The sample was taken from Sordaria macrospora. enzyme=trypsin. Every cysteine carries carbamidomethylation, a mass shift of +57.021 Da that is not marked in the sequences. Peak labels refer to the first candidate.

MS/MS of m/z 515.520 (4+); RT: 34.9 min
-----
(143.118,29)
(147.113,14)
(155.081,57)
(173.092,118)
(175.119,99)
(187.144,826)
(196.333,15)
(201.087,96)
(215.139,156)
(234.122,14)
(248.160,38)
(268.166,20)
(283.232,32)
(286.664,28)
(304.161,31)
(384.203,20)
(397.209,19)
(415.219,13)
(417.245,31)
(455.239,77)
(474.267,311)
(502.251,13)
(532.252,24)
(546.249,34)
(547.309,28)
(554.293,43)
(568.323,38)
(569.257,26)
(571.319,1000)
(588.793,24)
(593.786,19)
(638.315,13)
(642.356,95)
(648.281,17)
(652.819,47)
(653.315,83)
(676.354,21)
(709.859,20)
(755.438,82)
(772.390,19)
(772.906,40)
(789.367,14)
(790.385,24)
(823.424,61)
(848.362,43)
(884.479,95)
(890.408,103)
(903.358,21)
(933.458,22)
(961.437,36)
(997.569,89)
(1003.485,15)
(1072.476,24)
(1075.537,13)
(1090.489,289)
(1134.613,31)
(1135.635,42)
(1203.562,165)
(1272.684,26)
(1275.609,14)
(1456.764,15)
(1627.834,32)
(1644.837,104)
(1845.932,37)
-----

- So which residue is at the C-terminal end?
  Arginine (R)

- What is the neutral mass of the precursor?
  A neutral mass of 2058.051 Da follows from (m/z − 1.00728) × 4.

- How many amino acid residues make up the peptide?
  It has 19 residues.

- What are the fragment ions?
  571.319,y5
187.144,a2
474.267,y4
215.139,b2
173.092,int AE-CO
1644.837,y15
175.119,y1
201.087,int AE
884.479,y8
642.356,y6
997.569,y9
755.438,y7
155.081,int PG
652.819,b12++
554.293,y5-NH3
1627.834,y15-NH3
304.161,y2
417.245,y3
1134.613,y10
268.166,b3-H2O
397.209,b4-H2O
1456.764,y13
415.219,b4
502.251,int NHHL

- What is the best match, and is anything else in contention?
  TIAETSANHHLELAPGIER (confidence 99%)

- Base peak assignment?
  m/z: 571.319 | Ion: y5 | Description: the last 5 residues (PGIER), charge 1+